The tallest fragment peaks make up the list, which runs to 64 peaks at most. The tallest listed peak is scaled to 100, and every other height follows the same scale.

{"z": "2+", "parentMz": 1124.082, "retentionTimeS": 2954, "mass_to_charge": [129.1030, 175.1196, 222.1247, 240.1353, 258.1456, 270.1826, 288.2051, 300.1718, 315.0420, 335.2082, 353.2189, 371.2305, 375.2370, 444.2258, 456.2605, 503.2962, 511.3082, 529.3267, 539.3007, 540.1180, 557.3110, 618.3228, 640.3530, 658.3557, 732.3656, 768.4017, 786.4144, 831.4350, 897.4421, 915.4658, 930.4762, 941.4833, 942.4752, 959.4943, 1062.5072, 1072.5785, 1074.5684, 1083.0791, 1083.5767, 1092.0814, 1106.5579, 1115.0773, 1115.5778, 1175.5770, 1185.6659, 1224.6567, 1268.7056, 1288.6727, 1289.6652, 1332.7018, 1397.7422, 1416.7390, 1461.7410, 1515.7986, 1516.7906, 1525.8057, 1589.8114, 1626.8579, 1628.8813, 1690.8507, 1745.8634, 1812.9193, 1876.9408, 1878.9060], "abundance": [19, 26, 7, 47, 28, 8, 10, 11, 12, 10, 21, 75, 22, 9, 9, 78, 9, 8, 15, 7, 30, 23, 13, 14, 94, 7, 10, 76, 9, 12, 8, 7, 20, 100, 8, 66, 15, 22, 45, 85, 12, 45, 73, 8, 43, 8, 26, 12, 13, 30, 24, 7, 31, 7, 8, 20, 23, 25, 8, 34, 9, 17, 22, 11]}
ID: EKIWTQEM(ox)LLQVNDQSLR, 99%
Modifications: oxidation on M8 | Chemical formula: C97H159N27O32S | Explained intensity: 84% | Bond coverage: 16 of 17 | Organism: Homo sapiens | Order not fixed by the main ion series: E1-K2
What each peak is:
y1 +R: 175.1196
y2 +L: 288.2051
y3 +S: 375.2370
y4 +Q: 503.2962
y5 +D: 618.3228
y6 +N: 732.3656
y7 +V: 831.4350
y8 +Q: 959.4943
y9 +L: 1072.5785
y10 +L: 1185.6659
y11 +M(ox): 1332.7018
y12 +E: 1461.7410
y13 +Q: 1589.8114
y14 +T: 1690.8507
y15 +W: 1876.9408
b2 +EK: 258.1456
b3 +I: 371.2305
b4 +W: 557.3110
b5 +T: 658.3557
b6 +Q: 786.4144
b7 +E: 915.4658
b8 +M(ox): 1062.5072
b9 +L: 1175.5770
b10 +L: 1288.6727
b11 +Q: 1416.7390
b12 +V: 1515.7986
y8-18: 941.4833
y8-17: 942.4752
y11-64: 1268.7056
y12-64: 1397.7422
y13-64: 1525.8057
y14-64: 1626.8579
b2-18: 240.1353
b3-18: 353.2189
b4-18: 539.3007
b5-18: 640.3530
b6-18: 768.4017
b7-18: 897.4421
precursor-64(2+): 1092.0814
precursor-18(2+): 1115.0773
precursor-17(2+): 1115.5778
int IW: 300.1718
b10+i: 1289.6652
b12+i: 1516.7906

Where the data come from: The sample analysed here came from Homo sapiens. Proteins were digested with trypsin. MS/MS fragmentation: HCD.